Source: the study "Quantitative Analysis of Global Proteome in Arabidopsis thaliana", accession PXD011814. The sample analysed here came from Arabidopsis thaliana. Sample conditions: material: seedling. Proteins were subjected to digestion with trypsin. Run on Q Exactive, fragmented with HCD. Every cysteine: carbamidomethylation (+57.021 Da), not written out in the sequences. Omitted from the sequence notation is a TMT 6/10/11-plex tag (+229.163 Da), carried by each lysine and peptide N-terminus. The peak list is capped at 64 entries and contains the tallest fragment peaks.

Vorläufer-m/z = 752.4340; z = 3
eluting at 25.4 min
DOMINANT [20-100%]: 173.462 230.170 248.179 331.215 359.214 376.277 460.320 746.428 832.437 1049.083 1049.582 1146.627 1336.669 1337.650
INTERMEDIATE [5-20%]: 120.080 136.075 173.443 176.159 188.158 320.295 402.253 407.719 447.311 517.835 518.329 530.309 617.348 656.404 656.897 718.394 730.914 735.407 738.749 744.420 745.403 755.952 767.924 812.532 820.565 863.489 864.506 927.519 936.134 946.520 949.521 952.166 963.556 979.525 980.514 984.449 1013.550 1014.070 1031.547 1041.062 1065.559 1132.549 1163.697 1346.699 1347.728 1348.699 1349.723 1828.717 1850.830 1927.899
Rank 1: TAQSQSFLEDVSKK, 99%
Modified residues: only the fixed ones
Precursor error: +1.1 ppm
Share of listed intensity explained: 38%
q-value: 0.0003
Precursor neutral mass: 2254.280 Da
Peaks accounted for:
* 230.170 = cleaved tag
* 376.277 = y1
* 460.320 = y4 2+
* 331.215 = b1
* 746.428 = prec-H2O 3+
* 832.437 = b6
* 1336.669 = b10
* 530.309 = b3
* 745.403 = b5
* 820.565 = y3
* 120.080 = imm F
* 927.519 = y12 2+
* 863.489 = y11 2+
* 755.952 = y9 2+
* 617.348 = b4
* 1163.697 = y6
* 517.835 = y5 2+
* 402.253 = b2